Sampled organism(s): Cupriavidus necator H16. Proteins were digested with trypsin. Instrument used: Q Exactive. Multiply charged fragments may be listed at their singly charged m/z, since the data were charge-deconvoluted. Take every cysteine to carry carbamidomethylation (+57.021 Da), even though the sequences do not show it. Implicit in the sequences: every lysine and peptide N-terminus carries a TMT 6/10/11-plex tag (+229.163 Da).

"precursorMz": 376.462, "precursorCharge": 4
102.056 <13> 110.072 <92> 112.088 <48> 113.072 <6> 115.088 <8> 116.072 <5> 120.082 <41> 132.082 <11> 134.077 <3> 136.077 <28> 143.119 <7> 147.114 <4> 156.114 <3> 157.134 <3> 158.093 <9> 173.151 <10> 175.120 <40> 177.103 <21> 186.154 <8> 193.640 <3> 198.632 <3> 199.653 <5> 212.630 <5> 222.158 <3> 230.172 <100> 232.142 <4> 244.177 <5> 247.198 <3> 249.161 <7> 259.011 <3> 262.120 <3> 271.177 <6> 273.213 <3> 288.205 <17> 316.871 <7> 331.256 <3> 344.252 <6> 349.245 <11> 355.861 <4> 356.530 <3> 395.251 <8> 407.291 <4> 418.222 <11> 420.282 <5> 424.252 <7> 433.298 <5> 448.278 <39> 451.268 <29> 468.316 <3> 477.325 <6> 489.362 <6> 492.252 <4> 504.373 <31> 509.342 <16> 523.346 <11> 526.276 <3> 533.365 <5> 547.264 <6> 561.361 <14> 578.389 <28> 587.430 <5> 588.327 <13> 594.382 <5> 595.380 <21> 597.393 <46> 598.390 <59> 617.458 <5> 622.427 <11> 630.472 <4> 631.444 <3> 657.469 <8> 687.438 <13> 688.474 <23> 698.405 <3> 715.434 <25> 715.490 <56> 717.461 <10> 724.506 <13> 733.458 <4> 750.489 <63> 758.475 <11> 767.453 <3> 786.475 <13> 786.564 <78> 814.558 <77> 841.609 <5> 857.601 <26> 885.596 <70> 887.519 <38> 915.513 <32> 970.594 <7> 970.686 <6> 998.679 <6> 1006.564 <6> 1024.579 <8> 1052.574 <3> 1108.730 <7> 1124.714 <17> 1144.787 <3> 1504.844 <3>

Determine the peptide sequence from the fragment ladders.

A precursor at m/z 376.462 with charge 4+ means a neutral mass of 1501.819 Da.

The y-ion series, read from the C-terminus, with a start of 19.018 (water plus a proton):
y1 175.120: +156.102 = R
y2 288.205: +113.085 = L/I
y3 451.268: +163.063 = Y
y4 588.327: +137.059 = H
From the last y ion to the whole peptide (MH+): 914.50 = an open gap

With a proton (1.007) as the starting point, the b ladder from the N-terminus reads:
b(n) 715.434: +714.427 = an open gap
b(n) 786.475: +71.041 = A
b(n) 915.513: +129.038 = E
b(n) 1052.574: +137.061 = H
From the last b ion to the whole peptide (MH+ - H2O): 432.24 = an open gap

Result: <gap 714.427>AEHYLR, incomplete where a mass is shown. L = Leu or Ile.

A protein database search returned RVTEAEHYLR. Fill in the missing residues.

714.427: (tmt)-RVTE, 714.423 by calculation
The whole peptide comes to 1501.820 Da, against 1501.819 measured.

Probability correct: 99%
Marked peaks: imm E (102.06); imm H (110.07); imm R-NH3 (112.09); imm Y (136.08); y1-NH3 (158.09); y1 (175.12); b1++ (193.64); cleaved tag (230.17); y2-NH3 (271.18); y2 (288.21); y3 (451.27); b2-NH3 (468.32); y4 (588.33); a4 (687.44); b4-NH3 (698.41); b4 (715.43); a5 (758.48); b5 (786.48); a6 (887.52); b6 (915.51); a7 (1024.58); b7 (1052.57)